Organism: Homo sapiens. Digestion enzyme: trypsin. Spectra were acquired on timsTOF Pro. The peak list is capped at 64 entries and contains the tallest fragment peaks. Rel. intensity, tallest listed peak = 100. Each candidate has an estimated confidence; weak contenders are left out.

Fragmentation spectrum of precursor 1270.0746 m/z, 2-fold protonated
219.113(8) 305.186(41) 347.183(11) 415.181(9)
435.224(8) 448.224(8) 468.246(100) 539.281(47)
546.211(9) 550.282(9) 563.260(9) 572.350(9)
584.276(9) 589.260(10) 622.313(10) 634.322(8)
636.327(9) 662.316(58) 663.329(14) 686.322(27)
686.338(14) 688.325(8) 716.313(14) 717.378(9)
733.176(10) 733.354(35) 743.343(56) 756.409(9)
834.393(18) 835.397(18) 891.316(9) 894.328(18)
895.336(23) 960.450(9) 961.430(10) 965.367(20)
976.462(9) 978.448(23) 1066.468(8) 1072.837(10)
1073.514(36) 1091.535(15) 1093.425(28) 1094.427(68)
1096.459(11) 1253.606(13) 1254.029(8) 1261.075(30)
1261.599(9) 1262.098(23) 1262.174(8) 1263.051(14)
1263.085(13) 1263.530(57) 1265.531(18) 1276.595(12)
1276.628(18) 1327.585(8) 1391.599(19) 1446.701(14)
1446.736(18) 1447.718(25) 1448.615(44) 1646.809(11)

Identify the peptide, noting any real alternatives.
1) QAFTDVATGSLGQGLGAAC[+47.9847]GM[+15.9949]AYTGK - 0.90

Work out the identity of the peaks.
219.11 int AF, 305.19 y3, 448.22 b4, 468.25 y4, 539.28 y5, 546.21 b5-NH3, 634.32 a6, 662.32 b6, 686.32 y6, 716.31 b7-NH3, 733.35 b7, 743.34 y7, 834.39 b8, 835.40 b8 iso1, 894.33 y8, 960.45 b10-H2O, 961.43 b10-NH3, 965.37 y9, 978.45 b10, 1073.51 b11-H2O, 1091.54 b11, 1093.43 y11, 1261.08 prec-H2O++, 1263.53 y13, 1276.63 b13, 1391.60 y14, 1446.74 b15, 1448.62 y15

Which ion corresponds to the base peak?
Ion: y4. m/z: 468.246. Corresponds to the last 4 residues (YTGK), charge 1+.

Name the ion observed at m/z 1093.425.
For m/z 1093.425, the assignment is y11: the last 11 residues (GAACGMAYTGK), charge 1+.

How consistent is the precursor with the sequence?
Computed m/z 1270.0756, giving -0.8 ppm error.

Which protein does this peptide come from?
Transketolase (TKT, P29401), residues 115 to 140.